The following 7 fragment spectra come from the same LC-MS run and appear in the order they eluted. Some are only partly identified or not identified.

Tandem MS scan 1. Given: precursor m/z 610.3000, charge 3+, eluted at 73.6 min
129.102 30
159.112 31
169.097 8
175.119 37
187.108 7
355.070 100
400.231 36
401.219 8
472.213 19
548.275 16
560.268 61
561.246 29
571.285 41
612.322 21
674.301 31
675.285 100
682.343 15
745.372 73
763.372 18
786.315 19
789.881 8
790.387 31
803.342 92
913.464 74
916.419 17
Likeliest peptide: SVEKSDVPALQN[Deamidated]C[Carbamidomethyl]PQR
How sure: fair, 75%
Competing matches: SVEKSDVPALQNC[Carbamidomethyl]PQ[Deamidated]R (speculative, 20%)
The peaks do not settle the modification site.
Identified fragments, assuming the first: a2 = 159.112; b2-18 = 169.097; y1 = 175.119; b2 = 187.108; y3 = 400.231; y4 = 560.268; y5 = 675.285; b7 = 745.372; y6-17 = 786.315; y6 = 803.342; b9 = 913.464; y7 = 916.419

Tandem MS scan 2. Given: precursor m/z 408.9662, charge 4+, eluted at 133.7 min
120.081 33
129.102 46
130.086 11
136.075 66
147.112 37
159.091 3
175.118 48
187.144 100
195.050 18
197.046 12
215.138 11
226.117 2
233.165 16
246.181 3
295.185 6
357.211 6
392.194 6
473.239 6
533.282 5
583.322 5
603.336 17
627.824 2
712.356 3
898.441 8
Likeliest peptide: TLYDKLWEAHEVK at M+1
How sure: firm, 99%
Competing matches: n/a
Identified fragments: y1-18 = 129.102; y1-17 = 130.086; imm. Y = 136.075; y1 = 147.112; imm. W = 159.091; a2 = 187.144; b2 = 215.138; y2 = 246.181; y3-18 = 357.211; y11^3 = 473.239; y5 = 583.322; y10^2 = 627.824; y6 = 712.356; y7 = 898.441

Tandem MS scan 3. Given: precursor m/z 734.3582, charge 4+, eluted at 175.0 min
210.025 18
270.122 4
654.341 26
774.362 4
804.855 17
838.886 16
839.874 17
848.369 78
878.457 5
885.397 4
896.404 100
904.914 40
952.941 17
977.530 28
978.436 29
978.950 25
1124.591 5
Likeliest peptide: LSFDKLSSVFLSSTNHEEEQPC[Carbamidomethyl]HLK at M+2
How sure: good, 90%
Competing matches: n/a
Identified fragments: y5 = 654.341; y13^2 = 804.855; y14^2 = 848.369; b8 = 878.457; y15-17^2 = 896.404; y15^2 = 904.914; b9 = 977.530; y16^2 = 978.436; b10 = 1124.591

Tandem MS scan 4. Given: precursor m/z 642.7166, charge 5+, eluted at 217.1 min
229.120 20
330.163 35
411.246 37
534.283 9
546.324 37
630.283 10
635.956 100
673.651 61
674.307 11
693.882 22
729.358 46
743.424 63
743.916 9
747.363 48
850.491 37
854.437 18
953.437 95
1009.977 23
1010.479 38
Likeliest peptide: EGDKFAVLTDILGDEDHLGDMDFKVAGTAK at M+2
How sure: tentative, 60%
Competing matches: something else (tentative, 40%)
Identified fragments: DI internal = 229.120; LTD internal = 330.163; y8^2 = 411.246; y10^2 = 534.283; y6 = 546.324; b6-18 = 630.283; y18^3 = 635.956; y19^3 = 673.651; b7-18 = 729.358; b7 = 747.363; y18^2 = 953.437; y19^2 = 1009.977; y19^2 13C = 1010.479

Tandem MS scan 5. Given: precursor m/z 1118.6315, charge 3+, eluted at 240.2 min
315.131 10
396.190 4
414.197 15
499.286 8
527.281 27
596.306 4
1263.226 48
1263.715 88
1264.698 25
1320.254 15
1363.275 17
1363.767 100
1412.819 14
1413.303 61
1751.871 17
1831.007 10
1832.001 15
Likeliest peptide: VAAGDIVSLPVQLSVAPEKLPSTTNEITFILK at M+3
How sure: tentative, 50%
Competing matches: VAAGDIVSLPVQ[Deamidated]LSVAPEKLPSTTNEITFILK at M+2 (speculative, 5%); something else (tentative, 45%)
A deamidated peptide is hard to tell from a heavier isotope of the unmodified one.
Identified fragments, assuming the first: AAGD internal = 315.131; b5-18 = 396.190; b5 = 414.197; a6 = 499.286; b6 = 527.281; y23^2 = 1263.226; b13 = 1263.715; y25^2 = 1363.275; y12 = 1363.767; y26^2 = 1412.819; y16 = 1831.007; y16 13C = 1832.001

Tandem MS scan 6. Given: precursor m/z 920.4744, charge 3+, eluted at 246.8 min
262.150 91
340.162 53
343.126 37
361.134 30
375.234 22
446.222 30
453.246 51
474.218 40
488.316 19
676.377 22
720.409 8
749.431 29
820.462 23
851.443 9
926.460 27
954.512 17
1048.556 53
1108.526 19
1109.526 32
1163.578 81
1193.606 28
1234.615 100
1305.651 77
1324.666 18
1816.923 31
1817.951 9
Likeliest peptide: DSTGLPNQLPAVM[Oxidation]LAADNNANFLISR at M+1
How sure: good, 90%
Competing matches: n/a
Identified fragments: y2 = 262.150; PNQ internal = 340.162; b4-18 = 343.126; b4 = 361.134; y3 = 375.234; a5 = 446.222; LPNQ internal = 453.246; b5 = 474.218; y4 = 488.316; y6 = 749.431; y7 = 820.462; b9 = 926.460; y9 = 1048.556; y10 = 1163.578; b12 = 1193.606; y11 = 1234.615; y12 = 1305.651

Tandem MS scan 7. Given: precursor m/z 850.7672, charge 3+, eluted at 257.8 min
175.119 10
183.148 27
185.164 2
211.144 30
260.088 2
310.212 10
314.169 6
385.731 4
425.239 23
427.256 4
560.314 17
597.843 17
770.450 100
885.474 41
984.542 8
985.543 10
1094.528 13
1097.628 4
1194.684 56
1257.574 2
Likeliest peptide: DGSLYWVDSTMVPLVDPLTGQVR at M+2
How sure: good, 90%
Competing matches: n/a
Identified fragments: y1 = 175.119; PL-28 internal = 183.148; PL internal = 211.144; b3 = 260.088; VPL internal = 310.212; y7^2 = 385.731; PLVD internal = 425.239; y5 = 560.314; y11^2 = 597.843; y7 = 770.450; y8 = 885.474; y9 = 984.542; y9 13C = 985.543; y10 = 1097.628; y11 = 1194.684

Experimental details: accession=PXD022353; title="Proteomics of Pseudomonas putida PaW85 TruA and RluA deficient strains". The sample was sourced from Pseudomonas putida KT2440. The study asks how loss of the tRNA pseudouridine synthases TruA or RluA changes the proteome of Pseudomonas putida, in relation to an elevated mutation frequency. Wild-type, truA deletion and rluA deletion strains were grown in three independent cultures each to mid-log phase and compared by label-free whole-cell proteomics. Experimental condition: strain: PaW85 (KT2440 isogenic); material: whole cells; genotype: rluA deletion; medium: M9 glucose + casamino acids; time: mid-log phase. The protein sample was treated with trypsin for digestion. The mass spectrometer used for acquisition was LTQ Orbitrap XL.